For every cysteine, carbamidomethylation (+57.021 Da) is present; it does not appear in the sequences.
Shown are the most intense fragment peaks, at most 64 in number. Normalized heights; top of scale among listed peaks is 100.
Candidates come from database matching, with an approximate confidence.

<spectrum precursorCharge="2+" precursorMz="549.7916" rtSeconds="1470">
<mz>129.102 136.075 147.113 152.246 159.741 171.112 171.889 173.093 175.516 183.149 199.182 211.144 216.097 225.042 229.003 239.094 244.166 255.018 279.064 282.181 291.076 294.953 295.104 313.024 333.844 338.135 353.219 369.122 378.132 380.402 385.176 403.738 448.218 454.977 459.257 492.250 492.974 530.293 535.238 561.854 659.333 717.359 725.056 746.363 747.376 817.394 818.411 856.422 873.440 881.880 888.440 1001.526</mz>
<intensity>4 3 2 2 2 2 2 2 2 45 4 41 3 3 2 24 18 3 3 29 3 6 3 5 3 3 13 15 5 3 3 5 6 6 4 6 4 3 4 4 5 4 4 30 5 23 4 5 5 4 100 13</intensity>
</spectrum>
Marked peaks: y1+ +K (147.113), y2+ +P (244.166), y4+ +SQ (459.257), y5+ +A (530.293), y6+ +E (659.333), y7+ +S (746.363), y8+ +A (817.394), y9+ +A (888.440), y10+ +L (1001.526), b2+ +PL (211.144), b3+ +A (282.181), b4+ +A (353.219), y1-H2O+ (129.102), a2+ (183.149), internal SQ (216.097)
Top hit: PLAASEASQPK 0.99
Molecular formula: C47H79N13O17 | Explained intensity: 66% | Neutral mass: 1097.569 Da | Order taken from the database: S8-Q9

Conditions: Source organism: Homo sapiens. Fragmentation was done with HCD.